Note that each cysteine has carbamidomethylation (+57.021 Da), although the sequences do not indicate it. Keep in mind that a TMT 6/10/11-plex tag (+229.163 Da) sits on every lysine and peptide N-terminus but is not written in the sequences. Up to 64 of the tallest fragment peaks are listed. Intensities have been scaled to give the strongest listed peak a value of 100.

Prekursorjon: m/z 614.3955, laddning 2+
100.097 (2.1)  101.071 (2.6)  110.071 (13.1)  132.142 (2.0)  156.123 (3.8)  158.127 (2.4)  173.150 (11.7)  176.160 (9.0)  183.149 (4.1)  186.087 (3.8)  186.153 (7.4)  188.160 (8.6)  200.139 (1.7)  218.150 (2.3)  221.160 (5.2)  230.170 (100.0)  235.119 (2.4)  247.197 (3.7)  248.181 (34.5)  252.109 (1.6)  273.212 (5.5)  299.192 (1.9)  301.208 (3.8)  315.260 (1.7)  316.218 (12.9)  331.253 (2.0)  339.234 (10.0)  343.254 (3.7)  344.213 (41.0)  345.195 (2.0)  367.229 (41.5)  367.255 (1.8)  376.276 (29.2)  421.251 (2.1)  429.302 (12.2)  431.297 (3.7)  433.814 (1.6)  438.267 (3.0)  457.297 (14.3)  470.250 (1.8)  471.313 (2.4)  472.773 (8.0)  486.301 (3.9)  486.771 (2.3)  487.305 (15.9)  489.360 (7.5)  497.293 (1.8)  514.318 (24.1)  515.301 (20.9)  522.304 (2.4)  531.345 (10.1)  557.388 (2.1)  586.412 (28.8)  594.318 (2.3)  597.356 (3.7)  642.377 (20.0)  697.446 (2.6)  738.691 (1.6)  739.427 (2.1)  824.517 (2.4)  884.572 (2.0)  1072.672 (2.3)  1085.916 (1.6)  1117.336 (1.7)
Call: NLGQPIK
Reliability: 99%
Modified residues: only the fixed ones; Theoretical neutral mass: 1226.7753 Da; Mass error: +1.0 ppm; Backbone bonds with an ion: 6 of 6; From protein: Heat shock 70 kDa protein 4 (HSPA4, P34932); Position in protein: 680-686; Stretches of unproven order: none
Matched peaks: y1 376.276, y2 489.360, y3 586.412, y6 884.572, b1 344.213, b2 457.297, b3 514.318, b4 642.377, b5 739.427, y4-NH3 697.446, b3-NH3 497.293, a1 316.218, a2 429.302, immonium Q 101.071, whole tag 230.170

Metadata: Organism(s): Homo sapiens. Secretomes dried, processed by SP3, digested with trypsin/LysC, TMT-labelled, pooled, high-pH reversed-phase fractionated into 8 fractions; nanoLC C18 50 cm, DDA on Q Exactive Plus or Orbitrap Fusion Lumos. Recorded for this sample: material: secretome (cell culture supernatant). Digested with trypsin.